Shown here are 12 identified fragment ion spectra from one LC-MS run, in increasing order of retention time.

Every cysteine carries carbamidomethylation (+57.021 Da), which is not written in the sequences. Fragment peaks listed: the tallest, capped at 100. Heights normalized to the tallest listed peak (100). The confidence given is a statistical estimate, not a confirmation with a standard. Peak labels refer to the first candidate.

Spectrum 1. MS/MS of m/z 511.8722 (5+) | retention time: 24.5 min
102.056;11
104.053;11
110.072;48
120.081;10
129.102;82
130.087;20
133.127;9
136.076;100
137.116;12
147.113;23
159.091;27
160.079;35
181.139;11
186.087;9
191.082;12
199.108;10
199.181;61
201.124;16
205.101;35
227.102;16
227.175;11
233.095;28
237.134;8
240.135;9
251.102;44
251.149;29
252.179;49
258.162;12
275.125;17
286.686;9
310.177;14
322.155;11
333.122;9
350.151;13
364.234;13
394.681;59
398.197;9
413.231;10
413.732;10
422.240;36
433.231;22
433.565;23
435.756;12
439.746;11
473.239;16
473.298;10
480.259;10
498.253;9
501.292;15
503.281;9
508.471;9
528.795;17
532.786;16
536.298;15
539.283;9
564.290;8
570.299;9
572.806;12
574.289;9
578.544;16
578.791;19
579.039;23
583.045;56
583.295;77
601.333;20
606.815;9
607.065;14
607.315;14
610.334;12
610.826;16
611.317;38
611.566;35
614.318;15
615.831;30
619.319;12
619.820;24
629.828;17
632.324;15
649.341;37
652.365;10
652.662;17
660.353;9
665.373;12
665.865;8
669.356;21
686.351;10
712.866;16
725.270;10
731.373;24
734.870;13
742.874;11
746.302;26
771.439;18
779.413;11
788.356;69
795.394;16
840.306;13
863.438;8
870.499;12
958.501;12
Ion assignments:
imm. E	102.056
imm. H	110.072
y1-H2O+	129.102
y1-NH3+	130.087
imm. Y	136.076
y1+	147.113
a2+	199.181
b2+	227.175
b4++	251.149
y2+	310.177
b3+	364.234
y6-NH3++	413.732
y6++	422.240
y10+++	433.231
y10+++ iso1	433.565
y3+	473.239
a4+	473.298
b4+	501.292
precursor-NH3^5	508.471
y8++	536.298
b10-NH3++	564.290
b10++	572.806
y4+	601.333
b11++	629.828
y10++	649.341
y16+++	652.662
b12-H2O++	669.356
y18+++	731.373
y12++	734.870
b13++	742.874
y14++	863.438
y7+	958.501
Hits:
- LLHHVTEEKGNPEIDNKKYYK [almost certain]

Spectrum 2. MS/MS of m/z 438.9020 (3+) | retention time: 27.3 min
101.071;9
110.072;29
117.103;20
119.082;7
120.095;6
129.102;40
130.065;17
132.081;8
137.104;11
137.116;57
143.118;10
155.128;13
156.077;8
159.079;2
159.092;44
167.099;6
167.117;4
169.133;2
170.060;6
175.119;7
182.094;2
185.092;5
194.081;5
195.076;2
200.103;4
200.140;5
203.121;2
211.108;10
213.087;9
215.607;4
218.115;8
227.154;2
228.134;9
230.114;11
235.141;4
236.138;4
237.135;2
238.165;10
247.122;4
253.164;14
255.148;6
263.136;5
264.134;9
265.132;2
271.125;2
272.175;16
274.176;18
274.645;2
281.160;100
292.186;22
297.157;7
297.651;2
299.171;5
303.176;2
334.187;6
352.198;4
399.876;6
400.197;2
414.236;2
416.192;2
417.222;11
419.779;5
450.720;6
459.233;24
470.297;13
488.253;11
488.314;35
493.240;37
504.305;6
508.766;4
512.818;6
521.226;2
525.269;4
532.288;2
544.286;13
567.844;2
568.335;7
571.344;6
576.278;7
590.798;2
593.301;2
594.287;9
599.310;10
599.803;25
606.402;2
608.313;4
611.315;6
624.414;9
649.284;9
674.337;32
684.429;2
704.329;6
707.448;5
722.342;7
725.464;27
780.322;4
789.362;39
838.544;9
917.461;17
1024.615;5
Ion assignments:
imm. Q	101.071
imm. W	159.092
y1+	175.119
a2+	200.140
b2-NH3+	211.108
b2+	228.134
b3-H2O+	281.160
b3+	299.171
y2+	303.176
y3-NH3+	400.197
int(AVKD)	414.236
y3+	417.222
y7-NH3++	450.720
y7++	459.233
y4+	488.253
y8++	508.766
y9++	544.286
y10-H2O++	599.310
y10-NH3++	599.803
y10++	608.313
y5+	674.337
y6+	789.362
y7+	917.461
Hits:
- VQAVKDWANQR [almost certain]

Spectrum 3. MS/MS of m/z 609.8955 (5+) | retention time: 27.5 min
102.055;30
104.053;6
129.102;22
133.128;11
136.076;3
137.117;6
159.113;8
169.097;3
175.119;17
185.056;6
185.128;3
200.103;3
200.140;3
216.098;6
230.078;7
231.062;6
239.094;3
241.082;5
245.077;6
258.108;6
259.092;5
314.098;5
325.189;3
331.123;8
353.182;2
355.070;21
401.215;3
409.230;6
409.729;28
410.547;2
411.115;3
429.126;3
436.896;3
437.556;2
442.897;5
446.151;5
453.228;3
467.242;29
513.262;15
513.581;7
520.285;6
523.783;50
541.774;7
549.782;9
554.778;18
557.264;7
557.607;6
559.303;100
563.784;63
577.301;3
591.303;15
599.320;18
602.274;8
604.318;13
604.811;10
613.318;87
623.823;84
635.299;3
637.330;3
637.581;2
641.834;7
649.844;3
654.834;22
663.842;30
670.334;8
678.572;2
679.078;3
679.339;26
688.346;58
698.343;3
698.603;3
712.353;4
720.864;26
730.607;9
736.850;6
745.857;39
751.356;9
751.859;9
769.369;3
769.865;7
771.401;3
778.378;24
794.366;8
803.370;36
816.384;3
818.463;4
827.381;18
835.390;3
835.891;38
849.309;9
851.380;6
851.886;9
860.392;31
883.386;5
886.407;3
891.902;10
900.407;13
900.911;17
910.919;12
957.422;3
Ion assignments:
imm. E	102.055
y1+	175.119
int(AL)	185.128
b2+	200.140
int(TN)	216.098
int(ND)	230.078
int(DD)	231.062
int(EE-H2O)	241.082
int(DE)	245.077
int(EE)	259.092
int(TND)	331.123
b4+	401.215
y6++	409.729
b13+++	442.897
int(TNDD)	446.151
y7++	467.242
b10++	513.262
y8++	523.783
b11-H2O++	554.778
y9++	559.303
b11++	563.784
b12-H2O++	604.318
b12-NH3++	604.811
b12++	613.318
y10++	623.823
b13-H2O++	654.834
b13++	663.842
y11-H2O++	679.339
y11++	688.346
b14-NH3++	712.353
b14++	720.864
y12-H2O++	736.850
y12++	745.857
b15-H2O++	769.369
b15-NH3++	769.865
b15++	778.378
y13-H2O++	794.366
y13++	803.370
b16-NH3++	827.381
b16++	835.891
y14-NH3++	851.886
y14++	860.392
b17-NH3++	891.902
b17++	900.407
b17++ iso1	900.911
y15++	910.919
Hits:
- KASNGNARPETVTNDDEEALDEETKRR [almost certain]

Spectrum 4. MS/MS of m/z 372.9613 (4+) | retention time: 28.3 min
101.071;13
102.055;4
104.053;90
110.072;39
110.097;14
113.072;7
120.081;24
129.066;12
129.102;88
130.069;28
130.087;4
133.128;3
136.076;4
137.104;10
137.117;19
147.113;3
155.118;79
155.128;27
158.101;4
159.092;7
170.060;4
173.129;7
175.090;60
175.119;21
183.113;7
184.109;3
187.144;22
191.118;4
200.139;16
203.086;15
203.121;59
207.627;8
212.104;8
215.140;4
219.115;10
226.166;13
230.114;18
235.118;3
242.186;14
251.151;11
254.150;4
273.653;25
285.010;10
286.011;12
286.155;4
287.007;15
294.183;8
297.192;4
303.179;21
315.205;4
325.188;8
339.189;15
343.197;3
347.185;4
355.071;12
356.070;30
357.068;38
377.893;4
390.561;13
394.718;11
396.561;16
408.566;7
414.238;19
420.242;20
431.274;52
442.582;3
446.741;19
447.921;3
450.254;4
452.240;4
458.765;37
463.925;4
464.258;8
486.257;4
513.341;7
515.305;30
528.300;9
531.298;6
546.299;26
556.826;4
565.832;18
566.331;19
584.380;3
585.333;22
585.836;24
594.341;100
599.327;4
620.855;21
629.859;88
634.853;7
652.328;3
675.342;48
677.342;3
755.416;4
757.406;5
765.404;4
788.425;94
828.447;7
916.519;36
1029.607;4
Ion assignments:
imm. Q	101.071
imm. E	102.055
imm. M	104.053
int(AG)	129.066
int(MA-CO)	175.090
y1+	175.119
int(TL-CO)	187.144
int(MA)	203.086
a2+	203.121
y3-NH3++	207.627
int(AGT-H2O)	212.104
int(TL)	215.140
int(AGT)	230.114
int(LK)	242.186
y4++	273.653
y2-NH3+	286.155
y2+	303.179
int(AGTL)	343.197
y6++	394.718
y10+++	396.561
y11+++	420.242
y3+	431.274
y7-NH3++	450.254
y7++	458.765
y12+++	463.925
int(KLED)	486.257
y8++	515.305
y4+	546.299
y9-H2O++	556.826
y9++	565.832
y9++ iso1	566.331
y10-H2O++	585.333
y10-NH3++	585.836
y10++	594.341
y11-H2O++	620.855
y11++	629.859
y5+	675.342
y6+	788.425
y7+	916.519
y8+	1029.607
Hits:
- VMAGTLKLEDKQR [almost certain]

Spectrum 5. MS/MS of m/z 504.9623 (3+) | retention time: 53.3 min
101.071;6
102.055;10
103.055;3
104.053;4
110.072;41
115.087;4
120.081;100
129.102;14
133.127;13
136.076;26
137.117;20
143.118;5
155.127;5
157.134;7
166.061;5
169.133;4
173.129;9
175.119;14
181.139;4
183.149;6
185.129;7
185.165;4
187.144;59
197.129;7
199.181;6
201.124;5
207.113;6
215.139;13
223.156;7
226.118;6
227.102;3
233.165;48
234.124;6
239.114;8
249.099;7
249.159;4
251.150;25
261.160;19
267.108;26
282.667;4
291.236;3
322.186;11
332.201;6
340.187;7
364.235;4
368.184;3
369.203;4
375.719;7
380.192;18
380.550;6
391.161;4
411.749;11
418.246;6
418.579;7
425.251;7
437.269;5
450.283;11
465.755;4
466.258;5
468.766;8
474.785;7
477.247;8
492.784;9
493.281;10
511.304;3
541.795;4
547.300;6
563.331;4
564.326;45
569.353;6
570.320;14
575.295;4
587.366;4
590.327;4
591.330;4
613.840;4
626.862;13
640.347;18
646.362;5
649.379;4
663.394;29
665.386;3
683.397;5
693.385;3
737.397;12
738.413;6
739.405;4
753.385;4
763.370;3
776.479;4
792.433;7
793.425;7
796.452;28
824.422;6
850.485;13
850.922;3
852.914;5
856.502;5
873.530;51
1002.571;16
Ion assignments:
imm. E	102.055
imm. H	110.072
imm. F	120.081
y1+	175.119
int(LH-CO)	223.156
int(EP)	227.102
a2+	233.165
int(HE-CO)	239.114
int(HE-H2O)	249.099
int(LH)	251.150
b2+	261.160
int(HE)	267.108
y4++	282.667
y2+	322.186
y5++	332.201
int(EPI)	340.187
int(LLH)	364.235
b6++	369.203
int(LHE)	380.192
y9+++	380.550
y10+++	418.246
y10+++ iso1	418.579
y7++	437.269
y3+	450.283
int(LHEP)	477.247
y8-H2O++	492.784
y8-NH3++	493.281
b4+	511.304
y4-NH3+	547.300
y4+	564.326
y9++	570.320
y10++	626.862
b5+	640.347
y5-NH3+	646.362
y5+	663.394
y11++	683.397
b6+	737.397
y6+	776.479
b7+	850.485
y7-NH3+	856.502
y7+	873.530
y8+	1002.571
Hits:
- FLLHEPIVNKFR [almost certain]

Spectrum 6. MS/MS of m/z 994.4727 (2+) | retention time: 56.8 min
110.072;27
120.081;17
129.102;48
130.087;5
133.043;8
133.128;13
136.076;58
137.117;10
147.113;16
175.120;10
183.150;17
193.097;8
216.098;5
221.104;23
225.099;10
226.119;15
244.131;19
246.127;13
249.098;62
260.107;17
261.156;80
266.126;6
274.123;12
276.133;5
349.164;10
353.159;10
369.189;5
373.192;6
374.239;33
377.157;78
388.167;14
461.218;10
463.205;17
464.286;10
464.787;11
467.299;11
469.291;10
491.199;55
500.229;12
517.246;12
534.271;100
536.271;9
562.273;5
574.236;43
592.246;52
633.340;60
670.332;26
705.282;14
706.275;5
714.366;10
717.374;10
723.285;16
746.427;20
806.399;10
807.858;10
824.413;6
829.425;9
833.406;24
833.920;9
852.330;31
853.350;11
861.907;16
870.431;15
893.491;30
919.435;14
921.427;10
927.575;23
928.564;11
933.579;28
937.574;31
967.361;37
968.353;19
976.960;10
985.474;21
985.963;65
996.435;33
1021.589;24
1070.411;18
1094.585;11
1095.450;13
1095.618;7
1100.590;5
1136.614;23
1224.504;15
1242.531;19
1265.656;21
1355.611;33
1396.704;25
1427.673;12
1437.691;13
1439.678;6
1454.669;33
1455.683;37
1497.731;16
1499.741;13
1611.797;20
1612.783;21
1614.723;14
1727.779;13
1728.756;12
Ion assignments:
imm. H	110.072
imm. F	120.081
y1-H2O+	129.102
y1-NH3+	130.087
imm. C(cam)	133.043
y1+	147.113
int(NT)	216.098
a2+	221.104
y2-NH3+	244.131
int(CL-CO)	246.127
b2+	249.098
int(VC)	260.107
y2+	261.156
int(HQ)	266.126
int(CL)	274.123
a3+	349.164
int(IVC)	373.192
y3+	374.239
b3+	377.157
int(CLN)	388.167
a4+	463.205
b4+	491.199
y4-NH3+	517.246
y4+	534.271
b5-H2O+	574.236
b5+	592.246
y5+	633.340
b6-H2O+	705.282
b6+	723.285
y6+	746.427
y13++	806.399
b13++	807.858
b7+	852.330
y14-NH3++	861.907
y14++	870.431
y7+	893.491
b15++	921.427
b8+	967.361
precursor-H2O++	985.474
precursor-NH3++	985.963
y8+	1021.589
b9+	1095.450
y9+	1136.614
b10-H2O+	1224.504
b10+	1242.531
y10+	1265.656
b11+	1355.611
y11+	1396.704
b12+	1454.669
b12+ iso1	1455.683
y12+	1497.731
y13+	1611.797
b13+	1614.723
b14+	1727.779
Hits:
- (pyro)-QHQNTMEDKFIVCLNK [almost certain]

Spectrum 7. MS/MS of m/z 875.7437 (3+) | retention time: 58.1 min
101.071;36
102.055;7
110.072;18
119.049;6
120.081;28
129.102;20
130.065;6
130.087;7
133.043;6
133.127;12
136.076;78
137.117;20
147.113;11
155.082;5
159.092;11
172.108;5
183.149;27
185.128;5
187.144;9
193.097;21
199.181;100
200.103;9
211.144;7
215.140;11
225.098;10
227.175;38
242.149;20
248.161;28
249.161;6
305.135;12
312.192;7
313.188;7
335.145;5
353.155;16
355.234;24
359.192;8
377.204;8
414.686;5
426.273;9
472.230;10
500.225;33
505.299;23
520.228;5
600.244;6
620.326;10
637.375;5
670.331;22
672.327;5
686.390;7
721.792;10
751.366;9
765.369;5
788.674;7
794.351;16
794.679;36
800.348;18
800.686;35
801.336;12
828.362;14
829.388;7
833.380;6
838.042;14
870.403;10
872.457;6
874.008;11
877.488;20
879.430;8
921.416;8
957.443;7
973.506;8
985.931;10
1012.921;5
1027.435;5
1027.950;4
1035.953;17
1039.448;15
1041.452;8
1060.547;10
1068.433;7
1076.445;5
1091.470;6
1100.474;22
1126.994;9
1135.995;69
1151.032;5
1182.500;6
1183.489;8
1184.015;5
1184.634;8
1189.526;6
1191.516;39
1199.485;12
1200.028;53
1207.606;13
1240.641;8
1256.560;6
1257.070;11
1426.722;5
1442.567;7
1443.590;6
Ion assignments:
imm. Q	101.071
imm. E	102.055
y1-H2O+	129.102
y1-NH3+	130.087
imm. C(cam)	133.043
y1+	147.113
imm. W	159.092
int(QA-CO)	172.108
a2+	199.181
int(QA)	200.103
b2+	227.175
int(LQ)	242.149
y2+	248.161
int(LQA)	313.188
b3+	355.234
y3-H2O+	359.192
y3+	377.204
b4+	426.273
y4+	505.299
y8++	520.228
y9++	600.244
y5+	620.326
y11++	721.792
y6+	751.366
y19+++	800.348
y19+++ iso1	800.686
y20+++	838.042
y7+	879.430
y16-NH3++	1027.435
y16++	1035.953
y8+	1039.448
y17-H2O++	1091.470
y17++	1100.474
y18-H2O++	1126.994
y18++	1135.995
b19++	1189.526
y19-NH3++	1191.516
y9+	1199.485
y19++	1200.028
b11+	1240.641
y20++	1256.560
y20++ iso1	1257.070
b12+	1426.722
y11+	1442.567
Hits:
- LLQAETERLEGWCCQMDKETK [almost certain]

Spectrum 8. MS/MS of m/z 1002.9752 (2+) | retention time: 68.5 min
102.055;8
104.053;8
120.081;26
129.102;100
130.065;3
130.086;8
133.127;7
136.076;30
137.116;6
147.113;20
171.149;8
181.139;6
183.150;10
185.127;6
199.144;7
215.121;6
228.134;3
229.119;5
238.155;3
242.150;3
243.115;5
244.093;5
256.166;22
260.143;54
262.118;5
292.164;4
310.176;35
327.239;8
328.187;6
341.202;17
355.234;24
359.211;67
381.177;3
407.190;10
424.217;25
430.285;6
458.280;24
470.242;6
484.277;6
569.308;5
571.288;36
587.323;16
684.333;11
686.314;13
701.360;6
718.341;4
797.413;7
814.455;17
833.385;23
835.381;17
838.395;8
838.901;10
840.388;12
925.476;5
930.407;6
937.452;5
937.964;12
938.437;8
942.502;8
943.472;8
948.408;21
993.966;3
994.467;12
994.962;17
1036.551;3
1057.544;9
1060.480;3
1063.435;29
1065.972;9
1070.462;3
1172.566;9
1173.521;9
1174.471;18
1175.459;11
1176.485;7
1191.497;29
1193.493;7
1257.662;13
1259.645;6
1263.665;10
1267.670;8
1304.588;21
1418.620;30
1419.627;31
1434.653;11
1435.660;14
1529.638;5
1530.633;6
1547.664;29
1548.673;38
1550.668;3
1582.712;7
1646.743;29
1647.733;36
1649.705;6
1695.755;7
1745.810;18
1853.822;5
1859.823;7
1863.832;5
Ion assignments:
imm. E	102.055
imm. M	104.053
imm. F	120.081
y1-H2O+	129.102
y1-NH3+	130.086
imm. Y	136.076
y1+	147.113
int(VV-CO)	171.149
int(VV)	199.144
int(NL)	228.134
int(VE)	229.119
int(LQ)	242.150
b2-NH3+	243.115
int(EN)	244.093
b2+	260.143
int(FN)	262.118
y2-H2O+	292.164
y2+	310.176
int(KVV)	327.239
int(VVE)	328.187
b3-H2O+	341.202
b3+	359.211
y3-NH3+	407.190
y3+	424.217
a4+	430.285
b4+	458.280
b5-H2O+	569.308
y4+	571.288
b5+	587.323
b6-NH3+	684.333
y5+	686.314
b6+	701.360
b7-NH3+	797.413
b7+	814.455
y6+	833.385
b8-NH3+	925.476
y7-H2O+	930.407
y15++	937.452
b8+	942.502
y7+	948.408
precursor-H2O++	993.966
precursor-NH3++	994.467
precursor-NH3++ iso1	994.962
b9+	1057.544
y8+	1063.435
b10+	1172.566
y9-NH3+	1174.471
y9+	1191.497
y10+	1304.588
y11+	1418.620
y11+ iso1	1419.627
b12+	1434.653
b12+ iso1	1435.660
y12-H2O+	1529.638
y12-NH3+	1530.633
y12+	1547.664
y12+ iso1	1548.673
y13+	1646.743
y13+ iso1	1647.733
b14+	1695.755
y14+	1745.810
Hits:
- MKVVENLQDDFDFNYK [almost certain]

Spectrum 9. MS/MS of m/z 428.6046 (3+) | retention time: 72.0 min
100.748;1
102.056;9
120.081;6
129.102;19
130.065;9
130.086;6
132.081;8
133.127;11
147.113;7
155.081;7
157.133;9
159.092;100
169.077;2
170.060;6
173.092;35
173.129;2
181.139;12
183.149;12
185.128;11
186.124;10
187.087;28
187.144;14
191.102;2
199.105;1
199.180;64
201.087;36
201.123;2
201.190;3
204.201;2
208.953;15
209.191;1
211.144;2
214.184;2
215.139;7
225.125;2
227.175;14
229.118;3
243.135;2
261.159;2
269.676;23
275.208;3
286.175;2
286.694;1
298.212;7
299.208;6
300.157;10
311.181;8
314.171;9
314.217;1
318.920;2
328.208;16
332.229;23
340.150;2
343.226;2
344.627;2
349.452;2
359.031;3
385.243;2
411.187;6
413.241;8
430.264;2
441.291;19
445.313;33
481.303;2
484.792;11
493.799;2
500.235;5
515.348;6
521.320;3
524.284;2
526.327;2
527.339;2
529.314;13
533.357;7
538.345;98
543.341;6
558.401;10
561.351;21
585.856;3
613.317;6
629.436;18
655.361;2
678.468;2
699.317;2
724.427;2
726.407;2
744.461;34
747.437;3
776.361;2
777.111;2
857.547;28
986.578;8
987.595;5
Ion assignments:
imm. E	102.056
y1-H2O+	129.102
y1-NH3+	130.086
y1+	147.113
a2+	199.180
b2+	227.175
y2+	275.208
b3+	298.212
int(IGK)	299.208
int(LDA)	300.157
int(LAE)	314.171
y3-H2O+	314.217
y3+	332.229
int(LDAI)	413.241
y4+	445.313
y9-H2O++	484.792
y9++	493.799
y10++	529.314
y5+	558.401
y11++	585.856
y6+	629.436
b6+	655.361
b7+	726.407
y7+	744.461
y8+	857.547
y9+	986.578
Hits:
- LLAELDAIIGKK [almost certain]

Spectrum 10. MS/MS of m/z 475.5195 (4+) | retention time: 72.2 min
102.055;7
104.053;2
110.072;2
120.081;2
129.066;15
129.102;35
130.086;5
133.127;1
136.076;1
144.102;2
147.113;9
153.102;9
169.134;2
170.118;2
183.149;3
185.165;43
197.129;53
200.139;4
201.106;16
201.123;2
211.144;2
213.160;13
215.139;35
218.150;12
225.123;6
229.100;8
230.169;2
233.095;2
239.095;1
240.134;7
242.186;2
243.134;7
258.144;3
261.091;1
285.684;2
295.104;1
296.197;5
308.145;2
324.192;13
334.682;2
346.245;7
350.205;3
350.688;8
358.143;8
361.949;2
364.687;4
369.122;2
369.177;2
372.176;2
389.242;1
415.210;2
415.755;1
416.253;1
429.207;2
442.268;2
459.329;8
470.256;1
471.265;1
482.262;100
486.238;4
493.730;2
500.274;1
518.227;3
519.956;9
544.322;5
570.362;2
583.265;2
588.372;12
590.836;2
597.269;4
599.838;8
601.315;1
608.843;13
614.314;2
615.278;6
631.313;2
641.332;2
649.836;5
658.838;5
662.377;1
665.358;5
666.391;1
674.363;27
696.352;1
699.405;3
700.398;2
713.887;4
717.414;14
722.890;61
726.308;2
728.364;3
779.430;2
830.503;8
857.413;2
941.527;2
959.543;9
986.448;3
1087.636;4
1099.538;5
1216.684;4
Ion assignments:
a1+	102.055
imm. M	104.053
y1-H2O+	129.102
y1-NH3+	130.086
y1+	147.113
int(LP-CO)	183.149
int(IV-CO)	185.165
y2-H2O+	200.139
int(PM-CO)	201.106
y2-NH3+	201.123
int(LP)	211.144
int(IV)	213.160
a2+	215.139
y2+	218.150
b2-H2O+	225.123
int(PM)	229.100
y4++	230.169
int(ME-CO)	233.095
int(EK-H2O)	240.134
int(LK)	242.186
b2+	243.134
int(EK)	258.144
int(ME)	261.091
y5-H2O++	285.684
b3-H2O+	324.192
y3+	346.245
y6-H2O++	350.205
int(PME)	358.143
int(EIE)	372.176
y7++	415.755
y7++ iso1	416.253
int(ELKA)	442.268
y4+	459.329
precursor-NH3++++	471.265
y12+++	482.262
int(PMEK)	486.238
int(EKEI)	500.274
int(MEKE)	518.227
y13+++	519.956
y9++	544.322
y5-H2O+	570.362
y5+	588.372
y10-H2O++	599.838
y10++	608.843
int(PMEKE)	615.278
y11++	674.363
y6-H2O+	699.405
y12-H2O++	713.887
y6+	717.414
y12++	722.890
int(PMEKEI)	728.364
y13++	779.430
y7+	830.503
y8-H2O+	941.527
y8+	959.543
y9+	1087.636
y10+	1216.684
Hits:
- EIVLPMEKEIEELKAK [almost certain]

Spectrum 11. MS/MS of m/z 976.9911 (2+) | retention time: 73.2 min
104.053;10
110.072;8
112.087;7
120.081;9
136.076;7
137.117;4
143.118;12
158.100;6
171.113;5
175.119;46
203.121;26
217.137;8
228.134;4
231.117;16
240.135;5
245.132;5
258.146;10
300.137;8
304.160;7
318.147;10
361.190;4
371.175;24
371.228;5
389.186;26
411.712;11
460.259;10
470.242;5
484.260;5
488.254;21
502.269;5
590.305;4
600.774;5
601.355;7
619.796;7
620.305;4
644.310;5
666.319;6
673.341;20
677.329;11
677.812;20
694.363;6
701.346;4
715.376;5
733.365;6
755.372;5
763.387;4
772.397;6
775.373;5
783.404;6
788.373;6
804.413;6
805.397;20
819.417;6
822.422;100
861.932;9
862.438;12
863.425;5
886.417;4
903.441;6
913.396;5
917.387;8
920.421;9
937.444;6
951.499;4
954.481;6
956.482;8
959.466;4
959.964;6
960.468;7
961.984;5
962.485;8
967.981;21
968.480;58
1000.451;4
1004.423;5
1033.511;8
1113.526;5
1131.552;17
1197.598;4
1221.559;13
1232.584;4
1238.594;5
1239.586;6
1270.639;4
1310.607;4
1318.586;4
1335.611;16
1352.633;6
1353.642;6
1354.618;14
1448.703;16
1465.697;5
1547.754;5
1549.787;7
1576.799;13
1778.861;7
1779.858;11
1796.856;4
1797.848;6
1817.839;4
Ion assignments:
imm. M	104.053
imm. R-NH3	112.087
imm. F	120.081
int(AV-CO)	143.118
int(AV)	171.113
y1+	175.119
a2+	203.121
int(ML-CO)	217.137
int(LN)	228.134
b2+	231.117
int(VSA-H2O)	240.135
int(ML)	245.132
int(VSA)	258.146
b3-H2O+	300.137
y2+	304.160
b3+	318.147
a4+	361.190
b4-H2O+	371.175
int(SAVL)	371.228
b4+	389.186
y3+	460.259
b5-H2O+	470.242
b5+	488.254
y4-NH3+	590.305
y10++	619.796
y5-NH3+	677.329
y5+	694.363
b7+	715.376
y12++	733.365
b8-NH3+	755.372
b8+	772.397
y6-H2O+	804.413
y6-NH3+	805.397
y6+	822.422
y15++	861.932
y15++ iso1	862.438
b9-NH3+	886.417
b9+	903.441
y7-NH3+	920.421
y7+	937.444
precursor-H2O++	967.981
precursor-NH3++	968.480
y8-NH3+	1033.511
b11-H2O+	1113.526
b11+	1131.552
y10-NH3+	1221.559
y10+	1238.594
y11-NH3+	1335.611
y11+	1352.633
y11+ iso1	1353.642
y12-NH3+	1448.703
y12+	1465.697
y13-NH3+	1547.754
b16+	1778.861
b16+ iso1	1779.858
Hits:
- MVSAVLNGMLDQSFRER [almost certain]

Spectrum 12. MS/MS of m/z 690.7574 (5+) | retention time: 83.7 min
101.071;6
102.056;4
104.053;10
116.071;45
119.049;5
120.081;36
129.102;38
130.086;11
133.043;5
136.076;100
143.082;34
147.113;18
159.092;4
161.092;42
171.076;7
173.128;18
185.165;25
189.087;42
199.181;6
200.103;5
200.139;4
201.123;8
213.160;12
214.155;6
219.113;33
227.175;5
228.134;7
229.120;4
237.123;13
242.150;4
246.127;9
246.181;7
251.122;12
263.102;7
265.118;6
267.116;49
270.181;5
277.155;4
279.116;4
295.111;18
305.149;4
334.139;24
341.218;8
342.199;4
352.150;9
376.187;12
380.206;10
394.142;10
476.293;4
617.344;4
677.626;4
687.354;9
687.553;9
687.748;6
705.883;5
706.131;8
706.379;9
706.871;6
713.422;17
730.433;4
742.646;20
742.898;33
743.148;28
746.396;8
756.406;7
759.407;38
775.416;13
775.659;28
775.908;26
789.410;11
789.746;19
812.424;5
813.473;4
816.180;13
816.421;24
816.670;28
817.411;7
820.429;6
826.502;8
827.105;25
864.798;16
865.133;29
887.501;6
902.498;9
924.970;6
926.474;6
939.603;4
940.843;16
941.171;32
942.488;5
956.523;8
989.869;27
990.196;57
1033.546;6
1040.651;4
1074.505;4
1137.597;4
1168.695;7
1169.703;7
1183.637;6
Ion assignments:
imm. Q	101.071
imm. E	102.056
imm. M	104.053
imm. F	120.081
y1-H2O+	129.102
y1-NH3+	130.086
imm. Y	136.076
y1+	147.113
a2+	161.092
b2-H2O+	171.076
b2+	189.087
y2+	246.181
b3-H2O+	334.139
b3+	352.150
int(FDL)	376.187
y7++	380.206
int(MFD)	394.142
y4+	476.293
precursor-NH3^5	687.354
precursor-NH3^5 iso1	687.553
precursor-NH3^5 iso2	687.748
y12++	706.871
y19+++	746.396
y13++	756.406
y7+	759.407
y20+++	789.410
y20+++ iso1	789.746
y14++	820.429
y21+++	827.105
y22+++	864.798
y22+++ iso1	865.133
y8+	887.501
y23+++	902.498
y16++	926.474
y24+++	940.843
y24+++ iso1	941.171
y25+++	989.869
y25+++ iso1	990.196
y26+++	1033.546
y10+	1137.597
Hits:
- STYMFDLLLETRKPDQVFQSYKPGEVMVK [almost certain]

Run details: Derived from Homo sapiens. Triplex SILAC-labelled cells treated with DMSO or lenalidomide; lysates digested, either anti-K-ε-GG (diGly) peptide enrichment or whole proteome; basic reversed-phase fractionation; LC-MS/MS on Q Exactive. Conditions of this sample: extract: whole proteome; method: triplex SILAC (light/medium/heavy), basic reversed-phase fractionation, Q Exactive; silac mix: light DMSO, medium lenalidomide 1 uM, heavy lenalidomide 10 uM; fraction: 05. Enzymatic digestion was performed using trypsin. Fragmentation used: HCD.